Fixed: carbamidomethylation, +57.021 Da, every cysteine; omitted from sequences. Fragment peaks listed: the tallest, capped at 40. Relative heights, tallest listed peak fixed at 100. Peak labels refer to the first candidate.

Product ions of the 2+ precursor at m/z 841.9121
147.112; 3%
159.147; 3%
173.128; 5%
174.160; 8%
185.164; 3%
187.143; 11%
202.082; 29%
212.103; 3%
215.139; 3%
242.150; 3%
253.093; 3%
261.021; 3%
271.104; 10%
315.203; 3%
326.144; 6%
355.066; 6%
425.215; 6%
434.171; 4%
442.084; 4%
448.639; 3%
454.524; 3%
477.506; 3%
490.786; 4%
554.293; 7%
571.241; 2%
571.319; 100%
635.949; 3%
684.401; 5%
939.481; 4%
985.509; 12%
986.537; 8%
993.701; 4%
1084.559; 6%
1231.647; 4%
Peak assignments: 147.112 y1 +K, 571.319 y5, 684.401 y6 +I, 985.509 y8 +DW, 1231.647 y10 +FV, 202.082 b2 +NS, 554.293 y5-NH3, 271.104 b3-H2O, 434.171 b4-H2O, 212.103 int. PN, 326.144 int. PNN, 425.215 int. PNNV
Best match: NSSYFVDWIPNNVK 99%
Modifications: none | Elemental formula: C78H111N19O23 | Calculated monoisotopic mass: 1681.8100 Da | Error: -0.2 ppm | Bonds covered: 6 of 13 | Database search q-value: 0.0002 | Protein: Tubulin beta-1 chain (mec-7, P12456) | Position in protein: 337-350 | Species: Caenorhabditis elegans | Order not fixed by the main ion series: N1-S2, S3-Y4, F5-V6, D7-W8, P10-V13

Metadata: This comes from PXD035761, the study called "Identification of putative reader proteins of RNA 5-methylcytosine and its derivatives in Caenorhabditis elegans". Material from Caenorhabditis elegans was analysed. Recorded for this sample: material: whole worm lysate, RNA bait pulldown; time: gravid adult; medium: NGM plates with E. coli HB101. The protein sample was treated with trypsin for digestion. Mass spectrometer used: Q Exactive. Processing: isotope clusters collapsed and converted to charge 1; other peaks left as measured.